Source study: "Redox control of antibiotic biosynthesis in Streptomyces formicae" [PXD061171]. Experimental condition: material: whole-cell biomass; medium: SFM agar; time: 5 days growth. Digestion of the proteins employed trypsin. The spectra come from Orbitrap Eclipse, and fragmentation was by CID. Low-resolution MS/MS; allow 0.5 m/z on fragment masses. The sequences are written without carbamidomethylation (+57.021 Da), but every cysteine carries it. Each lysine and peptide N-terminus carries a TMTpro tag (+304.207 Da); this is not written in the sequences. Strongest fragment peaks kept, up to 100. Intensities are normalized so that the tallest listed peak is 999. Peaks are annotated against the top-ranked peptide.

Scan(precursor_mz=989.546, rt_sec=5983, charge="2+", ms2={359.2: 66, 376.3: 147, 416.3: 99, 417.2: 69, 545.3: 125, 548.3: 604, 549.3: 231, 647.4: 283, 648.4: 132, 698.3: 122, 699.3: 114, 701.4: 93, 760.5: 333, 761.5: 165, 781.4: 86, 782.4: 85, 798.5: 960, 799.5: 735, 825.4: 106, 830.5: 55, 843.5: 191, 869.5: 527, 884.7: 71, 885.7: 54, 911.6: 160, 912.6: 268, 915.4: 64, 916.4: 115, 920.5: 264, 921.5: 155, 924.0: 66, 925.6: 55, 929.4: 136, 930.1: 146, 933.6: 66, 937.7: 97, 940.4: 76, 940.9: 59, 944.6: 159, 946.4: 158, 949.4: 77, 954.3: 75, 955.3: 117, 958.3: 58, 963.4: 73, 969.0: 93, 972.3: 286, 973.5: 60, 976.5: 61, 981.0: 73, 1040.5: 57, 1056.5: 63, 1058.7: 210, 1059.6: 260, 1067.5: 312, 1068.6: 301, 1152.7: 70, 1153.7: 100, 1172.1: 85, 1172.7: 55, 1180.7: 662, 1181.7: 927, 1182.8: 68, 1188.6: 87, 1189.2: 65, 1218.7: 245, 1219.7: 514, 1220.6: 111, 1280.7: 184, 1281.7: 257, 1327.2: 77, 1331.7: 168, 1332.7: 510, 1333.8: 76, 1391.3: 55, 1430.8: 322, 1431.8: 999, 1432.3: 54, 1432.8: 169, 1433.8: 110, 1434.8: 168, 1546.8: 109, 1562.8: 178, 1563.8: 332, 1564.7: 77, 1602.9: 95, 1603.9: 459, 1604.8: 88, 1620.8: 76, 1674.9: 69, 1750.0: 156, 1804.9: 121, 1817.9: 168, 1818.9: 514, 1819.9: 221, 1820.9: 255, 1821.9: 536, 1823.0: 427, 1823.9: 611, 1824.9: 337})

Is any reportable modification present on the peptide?
No, nothing to report.

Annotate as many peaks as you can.
798.5 -> y8, 1180.7 -> b8, 548.3 -> b3, 760.5 -> b5, 1430.8 -> y13, 1067.5 -> b7, 647.4 -> b4, 920.5 -> b6, 1218.7 -> y11, 549.3 -> b3 isotope, 1058.7 -> y10, 1331.7 -> y12, 761.5 -> b5 isotope, 911.6 -> y9, 921.5 -> b6 isotope, 376.3 -> b1, 648.4 -> b4 isotope, 545.3 -> y5, 1433.8 -> b11, 416.3 -> b2-NH3, 1602.9 -> y15, 701.4 -> y7, 781.4 -> y8-NH3, 1152.7 -> a8, 359.2 -> y3, 1040.5 -> y10-H2O

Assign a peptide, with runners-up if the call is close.
#1 AGDVLCFLPGVGEIAR 0.98

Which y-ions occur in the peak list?
y3, y5, y7, y8, y9, y10, y11, y12, y13 and y15.

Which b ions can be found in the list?
b1, b3, b4, b5, b6, b7, b8 and b11.